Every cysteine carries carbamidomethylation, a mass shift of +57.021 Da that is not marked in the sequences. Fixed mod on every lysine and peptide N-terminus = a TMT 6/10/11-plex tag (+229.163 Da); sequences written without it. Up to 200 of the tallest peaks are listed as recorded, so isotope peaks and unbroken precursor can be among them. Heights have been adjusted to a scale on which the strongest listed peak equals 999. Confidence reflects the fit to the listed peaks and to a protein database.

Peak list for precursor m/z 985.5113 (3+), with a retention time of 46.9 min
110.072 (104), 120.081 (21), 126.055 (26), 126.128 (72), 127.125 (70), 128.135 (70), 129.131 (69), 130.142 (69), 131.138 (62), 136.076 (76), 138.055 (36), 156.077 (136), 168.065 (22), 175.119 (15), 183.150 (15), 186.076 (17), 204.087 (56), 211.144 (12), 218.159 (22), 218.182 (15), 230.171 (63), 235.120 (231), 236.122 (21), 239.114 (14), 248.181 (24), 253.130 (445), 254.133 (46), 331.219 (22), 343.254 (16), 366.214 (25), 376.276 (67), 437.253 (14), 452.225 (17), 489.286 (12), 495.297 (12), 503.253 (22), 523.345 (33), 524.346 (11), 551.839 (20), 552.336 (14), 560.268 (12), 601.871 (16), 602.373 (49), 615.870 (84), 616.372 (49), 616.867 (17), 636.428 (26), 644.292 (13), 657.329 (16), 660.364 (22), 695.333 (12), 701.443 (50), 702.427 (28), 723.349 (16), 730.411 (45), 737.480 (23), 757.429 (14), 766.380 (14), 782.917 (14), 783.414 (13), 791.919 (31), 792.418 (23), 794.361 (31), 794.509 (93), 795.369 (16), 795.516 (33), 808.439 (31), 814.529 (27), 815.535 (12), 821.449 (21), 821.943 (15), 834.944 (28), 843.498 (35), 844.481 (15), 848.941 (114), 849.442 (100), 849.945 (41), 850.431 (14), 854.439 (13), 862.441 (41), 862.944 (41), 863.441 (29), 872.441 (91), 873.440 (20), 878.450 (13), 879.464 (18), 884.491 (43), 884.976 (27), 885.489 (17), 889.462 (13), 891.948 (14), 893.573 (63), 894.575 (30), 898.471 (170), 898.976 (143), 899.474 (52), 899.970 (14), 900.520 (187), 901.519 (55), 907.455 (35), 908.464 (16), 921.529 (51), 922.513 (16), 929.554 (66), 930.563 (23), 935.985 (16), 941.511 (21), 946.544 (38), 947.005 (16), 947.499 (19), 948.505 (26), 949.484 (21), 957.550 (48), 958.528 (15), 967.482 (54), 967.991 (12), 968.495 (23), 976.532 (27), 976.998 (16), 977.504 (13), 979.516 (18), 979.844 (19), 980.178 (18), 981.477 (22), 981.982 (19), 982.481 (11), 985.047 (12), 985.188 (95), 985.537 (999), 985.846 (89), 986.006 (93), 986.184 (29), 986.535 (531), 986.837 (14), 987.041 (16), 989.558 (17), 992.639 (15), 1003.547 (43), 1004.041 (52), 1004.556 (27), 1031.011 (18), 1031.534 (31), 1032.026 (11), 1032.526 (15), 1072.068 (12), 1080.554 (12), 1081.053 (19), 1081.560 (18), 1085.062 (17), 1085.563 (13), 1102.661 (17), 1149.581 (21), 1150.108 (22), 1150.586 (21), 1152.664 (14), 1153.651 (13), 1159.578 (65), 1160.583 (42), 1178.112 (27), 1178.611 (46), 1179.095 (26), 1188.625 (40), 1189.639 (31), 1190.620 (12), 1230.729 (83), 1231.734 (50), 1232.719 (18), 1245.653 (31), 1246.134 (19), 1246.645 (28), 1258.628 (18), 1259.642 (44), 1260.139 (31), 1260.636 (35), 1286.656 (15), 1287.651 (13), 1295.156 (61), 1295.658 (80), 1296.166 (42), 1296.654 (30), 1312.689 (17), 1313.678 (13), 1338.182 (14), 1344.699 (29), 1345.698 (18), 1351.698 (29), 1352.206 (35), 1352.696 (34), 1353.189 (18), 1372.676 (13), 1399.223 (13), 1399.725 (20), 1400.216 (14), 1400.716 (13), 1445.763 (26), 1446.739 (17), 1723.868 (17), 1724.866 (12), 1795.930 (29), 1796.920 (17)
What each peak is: y1 = 156.08, y2 = 253.13, y3 = 366.21, y4 = 437.25, y6 = 657.33, y10 = 1159.58, y11 = 1258.63, y12 = 1372.68, b1 = 331.22, b3 = 489.29, b4 = 602.37, b5 = 701.44, b6 = 814.53, b7 = 929.55, b10 = 1188.63, b11 = 1245.65, b12 = 1344.70, b13 = 1445.76, b14++ = 791.92, b15++ = 848.94, b16 = 1795.93, b16++ = 898.47, b17++ = 947.01, b18++ = 1003.55, b19++ = 1085.06, b20++ = 1149.58, b21++ = 1178.11, b22++ = 1259.64, b23++ = 1295.16, b24++ = 1351.70, y2-H2O = 235.12, b14-H2O++ = 782.92, b16-H2O++ = 889.46, b23-NH3++ = 1286.66, parent-H2O+++ = 979.52, int. PI-CO = 183.15, int. PI = 211.14, int. TH = 239.11, int. VTHN = 452.23, int. PIYE = 503.25, int. PIYEG = 560.27, H immonium = 110.07, Y immonium = 136.08, tag ion = 230.17, tag reporter = 126.13, tag reporter = 127.13, tag reporter = 128.14, tag reporter = 129.13, tag reporter = 130.14, tag reporter = 131.14, y2-H2O M+1 = 236.12, y2 M+1 = 254.13, b14-H2O++ M+1 = 783.41, b14++ M+1 = 792.42, b6 M+1 = 815.54, b15++ M+1 = 849.44, b15++ M+2 = 849.95, b16++ M+1 = 898.98, b16++ M+2 = 899.47, b16++ M+3 = 899.97, b7 M+1 = 930.56, b17++ M+1 = 947.50, parent-H2O+++ M+1 = 979.84, parent-H2O+++ M+2 = 980.18, b18++ M+1 = 1004.04, b19++ M+1 = 1085.56, y10 M+1 = 1160.58, b21++ M+1 = 1178.61, b22++ M+1 = 1260.14, b22++ M+2 = 1260.64, b23++ M+1 = 1295.66, b23++ M+2 = 1296.17, b12 M+1 = 1345.70, b24++ M+1 = 1352.21, b16 M+1 = 1796.92
First choice: TTGIVLDSGDGVTHNVPIYEGYALPH, 99%
Explained intensity: 42%
Backbone bonds with an ion: 22 of 25
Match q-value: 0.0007
Precursor neutral mass: 2953.512 Da

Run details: The sample originates from Rattus norvegicus. Conditions of this sample: material: adenohypophysis; multiplexed conditions: negative control and GnRH (gonadorelin) treated. Proteins were cut into peptides with trypsin. Instrument: Q Exactive HF; fragmentation: HCD.